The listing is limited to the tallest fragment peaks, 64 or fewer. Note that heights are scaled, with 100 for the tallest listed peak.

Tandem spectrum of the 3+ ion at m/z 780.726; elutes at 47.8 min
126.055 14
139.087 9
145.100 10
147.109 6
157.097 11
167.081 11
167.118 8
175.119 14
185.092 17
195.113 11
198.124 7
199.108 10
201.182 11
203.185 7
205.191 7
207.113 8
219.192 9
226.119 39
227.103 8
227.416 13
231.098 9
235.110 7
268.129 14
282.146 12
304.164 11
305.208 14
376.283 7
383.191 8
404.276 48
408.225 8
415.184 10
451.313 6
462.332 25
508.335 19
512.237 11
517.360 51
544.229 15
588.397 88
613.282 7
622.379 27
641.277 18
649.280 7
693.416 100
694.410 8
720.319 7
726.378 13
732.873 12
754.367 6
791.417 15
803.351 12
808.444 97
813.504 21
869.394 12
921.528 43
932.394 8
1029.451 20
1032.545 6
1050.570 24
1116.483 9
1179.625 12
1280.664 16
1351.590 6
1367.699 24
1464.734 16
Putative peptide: (itraq8)-VLAPQISFSPEM(ox)ASEEER, 90%
Monoisotopic mass: 2339.1622 Da
Explained intensity: 28%
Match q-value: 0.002
Species: Capra hircus
Observed mass: 2339.156 Da
Annotated peaks: 175.119 (y1), 304.164 (y2), 649.280 (y5), 720.319 (y6), 404.276 (b1), 517.360 (b2), 588.397 (b3), 813.504 (b5), 544.229 (y4-H2O), 803.351 (y7-CH4SO), 932.394 (y8-CH4SO), 1029.451 (y9-CH4SO), 1116.483 (y10-CH4SO), 376.283 (a1)

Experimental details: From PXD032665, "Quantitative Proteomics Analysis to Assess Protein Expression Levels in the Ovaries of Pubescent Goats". organism=Capra hircus. Sample details: strain: Anhui white goat; material: ovary; itraq mix: prepubertal and pubertal ovaries. Digestion enzyme: trypsin. Recorded on Q Exactive HF.